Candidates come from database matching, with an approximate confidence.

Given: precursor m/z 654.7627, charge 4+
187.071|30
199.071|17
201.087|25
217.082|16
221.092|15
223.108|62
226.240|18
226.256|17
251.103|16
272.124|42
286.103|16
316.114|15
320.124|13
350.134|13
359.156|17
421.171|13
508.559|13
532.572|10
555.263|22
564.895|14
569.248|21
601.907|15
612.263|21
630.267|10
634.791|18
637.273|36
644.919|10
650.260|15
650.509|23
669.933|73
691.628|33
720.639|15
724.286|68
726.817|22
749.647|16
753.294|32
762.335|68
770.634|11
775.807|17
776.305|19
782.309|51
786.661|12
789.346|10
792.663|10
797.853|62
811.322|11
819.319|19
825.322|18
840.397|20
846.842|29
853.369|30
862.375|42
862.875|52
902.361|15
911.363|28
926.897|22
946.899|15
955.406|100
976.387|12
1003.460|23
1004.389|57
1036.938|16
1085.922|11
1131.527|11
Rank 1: AAESSYGEEAAS[Phospho]DHQYGEVNHER
P(correct): 99%
Could also be: none
Precursor mass error: +0.7 ppm; Share of listed intensity explained: 76%; Backbone bonds with an ion: 14 of 22; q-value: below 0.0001; Neutral mass: 2615.022 Da; Residues whose order the peaks leave open: G7-E8, S12-D13, G17-V19, N20-R23
Assignments: int(GE) at 187.071; int(ES-H2O) at 199.071; int(AE) at 201.087; int(ES) at 217.082; int(YG) at 221.092; int(SY-CO) at 223.108; int(SY) at 251.103; b3 at 272.124; int(GEE) at 316.114; int(YGE) at 350.134; b4 at 359.156; y4 at 555.263; y14^3+ at 564.895; prec-H3PO4^4+ at 630.267; y10^2+ at 634.791; prec-H2O^4+ at 650.260; prec-NH3^4+ at 650.509; y17^3+ at 669.933; y18^3+ at 724.286; y12-H3PO4^2+ at 726.817; y19^3+ at 753.294; y13-H3PO4^2+ at 762.335; y12^2+ at 775.807; y12^2+ 13C at 776.305; y20^3+ at 782.309; y14-H3PO4^2+ at 797.853; y13^2+ at 811.322; y21^3+ at 825.322; y7 at 840.397; y14^2+ at 846.842; y15-H3PO4^2+ at 862.375; y15-H3PO4^2+ 13C at 862.875; y15-H2O^2+ at 902.361; y15^2+ at 911.363; y16-H3PO4^2+ at 926.897; y17-H3PO4^2+ at 955.406; y8 at 1003.460; y17^2+ at 1004.389; y18-H3PO4^2+ at 1036.938; y18^2+ at 1085.922; y9 at 1131.527

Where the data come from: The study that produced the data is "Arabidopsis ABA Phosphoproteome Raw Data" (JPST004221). Taxon: Arabidopsis thaliana. Phosphopeptides enriched by HAMMOC (hydroxy acid-modified metal oxide chromatography); label-free quantification by data-dependent acquisition on a Q Exactive. Conditions of this sample: strain: Col-0; genotype: wild type; material: shoot; treatment: abscisic acid (ABA); dose: 50 µM; time: 90 min; extract: phosphopeptide enrichment (HAMMOC). Digest: trypsin. The peptide ions were fragmented by HCD; the mass spectrometer was Q Exactive.